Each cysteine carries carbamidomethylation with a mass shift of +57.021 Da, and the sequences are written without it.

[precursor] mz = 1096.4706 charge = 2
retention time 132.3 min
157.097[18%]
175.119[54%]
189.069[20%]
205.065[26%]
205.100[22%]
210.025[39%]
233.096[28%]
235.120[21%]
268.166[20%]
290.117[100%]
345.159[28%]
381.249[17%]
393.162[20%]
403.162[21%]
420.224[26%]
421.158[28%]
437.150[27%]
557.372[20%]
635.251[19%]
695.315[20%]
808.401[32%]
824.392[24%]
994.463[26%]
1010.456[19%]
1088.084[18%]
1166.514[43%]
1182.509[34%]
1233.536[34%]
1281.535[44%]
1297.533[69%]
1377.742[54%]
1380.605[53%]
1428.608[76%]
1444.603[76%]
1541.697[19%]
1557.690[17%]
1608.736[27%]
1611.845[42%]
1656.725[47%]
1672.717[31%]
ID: TMGM(ox)VDIFN(deam)GDADLSGMTGSR
ID confidence: medium, 70%
Not ruled out: TMGMVDIFN(deam)GDADLSGM(ox)TGSR (very low, 25%)
Source protein: Serpin B3 (SERPINB3, P29508)
Position in protein: 301-321
Measured neutral mass: 2190.927 Da
Fragment annotation under the best match:
mz,ion
175.119,y1
189.069,internal-MG
205.065,internal-GM(ox)
205.100,a2
233.096,b2
290.117,b3
420.224,y4
437.150,b4
695.315,y7
808.401,y8
994.463,y10
1166.514,y12
1281.535,y13
1428.608,y14
1541.697,y15
1656.725,y16

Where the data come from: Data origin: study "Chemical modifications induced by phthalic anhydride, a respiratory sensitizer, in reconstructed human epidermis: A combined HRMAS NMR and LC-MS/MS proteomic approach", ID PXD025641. Sample organism: Homo sapiens. Sample details: material: reconstructed human epidermis; treatment: phthalic anhydride (13C). Proteins were cut into peptides with trypsin. The instrument was Q Exactive HF.